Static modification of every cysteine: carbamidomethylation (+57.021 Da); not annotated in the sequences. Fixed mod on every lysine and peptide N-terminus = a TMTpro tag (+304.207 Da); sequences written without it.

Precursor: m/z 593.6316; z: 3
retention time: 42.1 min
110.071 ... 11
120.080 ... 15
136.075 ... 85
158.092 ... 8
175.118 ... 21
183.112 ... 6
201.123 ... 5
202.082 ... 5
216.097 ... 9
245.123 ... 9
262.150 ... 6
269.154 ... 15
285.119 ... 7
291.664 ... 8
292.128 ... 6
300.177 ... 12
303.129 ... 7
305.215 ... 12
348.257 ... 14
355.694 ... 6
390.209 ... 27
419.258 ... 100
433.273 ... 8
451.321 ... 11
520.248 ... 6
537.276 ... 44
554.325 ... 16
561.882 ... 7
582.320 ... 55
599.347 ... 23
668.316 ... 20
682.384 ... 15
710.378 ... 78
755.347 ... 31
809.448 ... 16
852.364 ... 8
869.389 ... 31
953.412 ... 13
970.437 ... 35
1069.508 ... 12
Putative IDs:
* NYQVTNSMFGASR - 99%
Theoretical neutral mass: 1777.8742 Da | Precursor error: -0.7 ppm | Intensity explained: 86% | Cleavages seen: 11 of 12 | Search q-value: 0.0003 | Protein: CCR4-NOT transcription complex subunit 2 (CNOT2, Q9NZN8) | Location: 14-26 | Order taken from the database: G10-A11
Marked peaks:
110.071 ... 11 = n/a
120.080 ... 15 = immonium F
136.075 ... 85 = immonium Y
158.092 ... 8 = y1-NH3
175.118 ... 21 = y1
183.112 ... 6 = int. VT-H2O
201.123 ... 5 = int. VT
202.082 ... 5 = int. NS
216.097 ... 9 = int. TN
245.123 ... 9 = y2-NH3
262.150 ... 6 = y2
269.154 ... 15 = n/a
285.119 ... 7 = int. TNS-H2O
291.664 ... 8 = n/a
292.128 ... 6 = int. YQ
300.177 ... 12 = n/a
303.129 ... 7 = int. TNS
305.215 ... 12 = whole tag
348.257 ... 14 = n/a
355.694 ... 6 = n/a
390.209 ... 27 = y4
419.258 ... 100 = b1
433.273 ... 8 = n/a
451.321 ... 11 = n/a
520.248 ... 6 = y5-NH3
537.276 ... 44 = y5
554.325 ... 16 = a2
561.882 ... 7 = n/a
582.320 ... 55 = b2
599.347 ... 23 = n/a
668.316 ... 20 = y6
682.384 ... 15 = a3
710.378 ... 78 = b3
755.347 ... 31 = y7
809.448 ... 16 = b4
852.364 ... 8 = y8-NH3
869.389 ... 31 = y8
953.412 ... 13 = y9-NH3
970.437 ... 35 = y9
1069.508 ... 12 = y10

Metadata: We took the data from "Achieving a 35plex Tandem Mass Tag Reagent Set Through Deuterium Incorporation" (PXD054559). The sample was prepared from Homo sapiens. Experimental condition: material: cells. Peptides were produced with trypsin as the protease. These are HCD spectra.